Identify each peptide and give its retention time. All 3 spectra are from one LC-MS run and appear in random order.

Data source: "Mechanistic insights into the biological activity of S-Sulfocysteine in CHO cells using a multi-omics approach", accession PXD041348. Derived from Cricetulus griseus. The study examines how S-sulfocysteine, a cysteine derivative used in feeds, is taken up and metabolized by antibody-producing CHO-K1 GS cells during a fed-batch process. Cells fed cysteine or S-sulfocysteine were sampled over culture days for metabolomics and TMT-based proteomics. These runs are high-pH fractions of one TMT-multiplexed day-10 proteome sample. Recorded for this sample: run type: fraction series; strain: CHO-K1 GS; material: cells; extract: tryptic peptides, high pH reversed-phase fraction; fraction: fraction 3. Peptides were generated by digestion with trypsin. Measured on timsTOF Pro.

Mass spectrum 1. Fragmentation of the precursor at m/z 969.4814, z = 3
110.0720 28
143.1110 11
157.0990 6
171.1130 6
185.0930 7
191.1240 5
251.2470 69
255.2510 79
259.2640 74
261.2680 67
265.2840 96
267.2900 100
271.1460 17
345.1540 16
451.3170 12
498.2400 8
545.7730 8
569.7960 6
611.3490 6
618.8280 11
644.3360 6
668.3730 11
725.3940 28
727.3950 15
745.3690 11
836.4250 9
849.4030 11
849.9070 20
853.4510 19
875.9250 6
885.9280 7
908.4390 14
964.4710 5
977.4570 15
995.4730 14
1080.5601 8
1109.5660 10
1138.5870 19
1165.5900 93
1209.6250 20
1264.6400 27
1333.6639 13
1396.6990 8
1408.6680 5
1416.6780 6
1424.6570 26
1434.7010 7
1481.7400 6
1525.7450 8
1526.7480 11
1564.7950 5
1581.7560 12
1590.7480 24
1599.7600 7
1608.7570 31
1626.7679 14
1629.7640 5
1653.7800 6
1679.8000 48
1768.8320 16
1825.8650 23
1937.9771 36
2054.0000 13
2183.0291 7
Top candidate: [+304.2071]-DSHTYSIGVC[+57.0215]TTAAGLDQGGC[+57.0215]K[+304.2071]
Confidence in the match: 99%
Other contenders: -
Annotation:
110.0720  H immonium
171.1130  internal IG
451.3170  y1
498.2400  b6^2
545.7730  b7-18^2
569.7960  y8^2
611.3490  y2
644.3360  b3
668.3730  y3
725.3940  y4
745.3690  b4
836.4250  y5-17
849.4030  b13^2
849.9070  b13^2+i
853.4510  y5
875.9250  b14-18^2
908.4390  b5
977.4570  b6-18
995.4730  b6
1138.5870  y8
1165.5900  b8
1209.6250  y9
1264.6400  b9
1424.6570  b10
1525.7450  b11
1526.7480  b11+i
1608.7570  b12-18
1626.7679  b12
1679.8000  b13-18
1768.8320  b14
1825.8650  b15
2054.0000  b17
RT: 94.1 min

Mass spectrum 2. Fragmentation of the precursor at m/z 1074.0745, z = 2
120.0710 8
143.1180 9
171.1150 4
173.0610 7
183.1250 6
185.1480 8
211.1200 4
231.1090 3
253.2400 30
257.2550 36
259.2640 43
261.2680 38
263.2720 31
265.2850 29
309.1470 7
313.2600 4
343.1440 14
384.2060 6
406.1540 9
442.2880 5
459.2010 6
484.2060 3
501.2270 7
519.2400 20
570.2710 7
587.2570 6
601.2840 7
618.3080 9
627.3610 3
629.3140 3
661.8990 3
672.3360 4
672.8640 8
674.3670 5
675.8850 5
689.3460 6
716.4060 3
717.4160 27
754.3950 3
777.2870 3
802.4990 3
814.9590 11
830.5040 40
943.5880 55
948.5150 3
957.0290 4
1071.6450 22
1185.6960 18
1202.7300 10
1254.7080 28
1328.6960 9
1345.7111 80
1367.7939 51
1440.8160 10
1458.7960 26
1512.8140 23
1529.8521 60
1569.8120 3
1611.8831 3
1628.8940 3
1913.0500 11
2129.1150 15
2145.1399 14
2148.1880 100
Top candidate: [+304.2071]-GNLQLLQNC[+57.0215]LAVLNGDT
Confidence in the match: 99%
Other contenders: -
Annotation:
406.1540  y4
459.2010  internal NC[+57.0215]LA
501.2270  y5-18
519.2400  y5
601.2840  y6-17
618.3080  y6
689.3460  y7
717.4160  b4
830.5040  b5
943.5880  b6
1071.6450  b7
1185.6960  b8
1328.6960  b9-17
1345.7111  b9
1440.8160  b10-18
1458.7960  b10
1512.8140  b11-17
1529.8521  b11
1611.8831  b12-17
1628.8940  b12
1913.0500  b15
RT: 165.7 min

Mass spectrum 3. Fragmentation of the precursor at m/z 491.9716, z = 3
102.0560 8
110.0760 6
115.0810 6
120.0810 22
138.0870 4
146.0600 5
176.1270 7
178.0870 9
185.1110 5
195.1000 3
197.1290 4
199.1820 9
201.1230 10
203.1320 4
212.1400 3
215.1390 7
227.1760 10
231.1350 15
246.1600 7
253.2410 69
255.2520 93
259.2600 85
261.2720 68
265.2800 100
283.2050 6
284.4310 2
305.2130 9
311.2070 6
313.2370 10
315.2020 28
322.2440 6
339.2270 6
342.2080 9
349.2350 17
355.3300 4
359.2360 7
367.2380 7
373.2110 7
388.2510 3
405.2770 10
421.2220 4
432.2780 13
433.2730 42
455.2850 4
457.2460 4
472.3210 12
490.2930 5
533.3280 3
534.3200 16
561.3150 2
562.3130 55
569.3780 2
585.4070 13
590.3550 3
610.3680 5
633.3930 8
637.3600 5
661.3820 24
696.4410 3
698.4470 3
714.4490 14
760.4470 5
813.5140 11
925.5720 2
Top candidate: [+304.2071]-QEVVELLLAR
Confidence in the match: 99%
Other contenders: -
Annotation:
102.0560  E immonium
246.1600  y2
305.2130  cleaved tag
342.2080  y3-17
359.2360  y3
405.2770  a1
433.2730  b1
455.2850  internal VELL
472.3210  y4
534.3200  a2
562.3130  b2
585.4070  y5
633.3930  a3
661.3820  b3
696.4410  y6-18
714.4490  y6
760.4470  b4
813.5140  y7
RT: 143.8 min